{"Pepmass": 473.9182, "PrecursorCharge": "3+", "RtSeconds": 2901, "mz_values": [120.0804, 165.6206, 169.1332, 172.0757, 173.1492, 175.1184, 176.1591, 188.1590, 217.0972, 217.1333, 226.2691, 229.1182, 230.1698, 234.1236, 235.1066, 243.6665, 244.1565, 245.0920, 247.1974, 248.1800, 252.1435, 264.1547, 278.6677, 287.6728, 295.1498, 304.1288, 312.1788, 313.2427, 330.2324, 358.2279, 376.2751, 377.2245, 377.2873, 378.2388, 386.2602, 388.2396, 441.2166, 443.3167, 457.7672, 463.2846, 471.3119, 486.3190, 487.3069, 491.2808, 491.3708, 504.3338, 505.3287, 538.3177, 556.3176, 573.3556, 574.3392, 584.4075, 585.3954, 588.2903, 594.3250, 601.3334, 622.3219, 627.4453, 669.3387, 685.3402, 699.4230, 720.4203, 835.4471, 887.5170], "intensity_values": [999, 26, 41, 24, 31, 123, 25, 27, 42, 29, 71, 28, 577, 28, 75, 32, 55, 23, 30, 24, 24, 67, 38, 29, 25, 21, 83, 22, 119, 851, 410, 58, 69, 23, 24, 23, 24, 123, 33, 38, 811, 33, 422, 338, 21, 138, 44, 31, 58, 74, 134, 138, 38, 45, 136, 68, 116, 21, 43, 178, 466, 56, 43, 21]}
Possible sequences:
* [TMT6plex]-FNMIPFEHR, probability 0.99
Modified residues: a TMT 6/10/11-plex tag on the N-terminus
Calculated monoisotopic mass: 1418.7332 Da
Mass error: -0.3 ppm
Matched intensity: 34%
Bonds covered: 7 of 8
Organism: Homo sapiens
Observed mass: 1418.733 Da
Residues whose order the peaks leave open: F1-N2
Ions assigned:
175.12	y1
312.18	y2
441.22	y3
588.29	y4
685.34	y5
491.28	b2
622.32	b3
295.15	y2-NH3
463.28	a2
594.33	a3
120.08	imm F
230.17	whole tag

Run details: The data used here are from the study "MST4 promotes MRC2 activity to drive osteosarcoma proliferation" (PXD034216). The analysed material came from Homo sapiens. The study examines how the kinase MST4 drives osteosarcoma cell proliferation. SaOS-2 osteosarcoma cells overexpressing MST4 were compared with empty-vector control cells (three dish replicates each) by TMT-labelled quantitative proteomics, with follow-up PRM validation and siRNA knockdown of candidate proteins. Experimental condition: strain: SaOS-2; material: osteosarcoma cells; tmt mix: MST4 overexpression and empty vector control, three replicates each. For digestion, trypsin was used. Run on Orbitrap Fusion, fragmented with HCD.